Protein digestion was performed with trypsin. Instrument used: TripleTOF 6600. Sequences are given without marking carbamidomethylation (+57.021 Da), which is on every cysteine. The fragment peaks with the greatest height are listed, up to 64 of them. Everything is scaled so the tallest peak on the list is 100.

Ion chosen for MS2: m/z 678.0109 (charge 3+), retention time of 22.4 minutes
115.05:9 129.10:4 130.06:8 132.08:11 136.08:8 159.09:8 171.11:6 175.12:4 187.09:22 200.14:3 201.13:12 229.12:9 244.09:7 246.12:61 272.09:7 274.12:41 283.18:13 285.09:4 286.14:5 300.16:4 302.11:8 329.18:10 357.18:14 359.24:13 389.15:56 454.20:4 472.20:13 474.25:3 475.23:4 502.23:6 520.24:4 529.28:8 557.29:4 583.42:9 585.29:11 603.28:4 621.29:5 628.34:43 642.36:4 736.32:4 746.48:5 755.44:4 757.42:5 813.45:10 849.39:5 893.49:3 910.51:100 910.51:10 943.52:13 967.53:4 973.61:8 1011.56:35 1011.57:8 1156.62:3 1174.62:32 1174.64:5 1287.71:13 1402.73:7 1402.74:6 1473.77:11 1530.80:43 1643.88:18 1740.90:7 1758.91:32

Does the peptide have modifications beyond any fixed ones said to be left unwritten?
Modifications to report: none.

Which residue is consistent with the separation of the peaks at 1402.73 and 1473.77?
The two peaks differ by 71.04; this matches alanine (A), residue mass 71.04.

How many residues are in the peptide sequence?
A total of 19 residues.

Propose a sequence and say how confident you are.
1. SWDLGADIYTPGKPGDALR [0.99]

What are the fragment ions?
[(136.08, "Y immonium"), (159.09, "W immonium"), (171.11, "internal-LG"), (175.12, "y1"), (244.09, "internal-GAD"), (246.12, "a2"), (274.12, "b2"), (283.18, "internal-PGK"), (286.14, "internal-DLG"), (300.16, "internal-ADI"), (302.11, "internal-WD"), (357.18, "internal-DLGA"), (359.24, "y3"), (389.15, "b3"), (502.23, "b4"), (628.34, "y6"), (813.45, "y8"), (893.49, "y9-NH3"), (910.51, "y9"), (1011.56, "y10"), (1156.62, "y11-H2O"), (1174.62, "y11"), (1287.71, "y12"), (1402.73, "y13"), (1473.77, "y14"), (1530.80, "y15"), (1643.88, "y16"), (1740.90, "y17-H2O"), (1758.91, "y17")]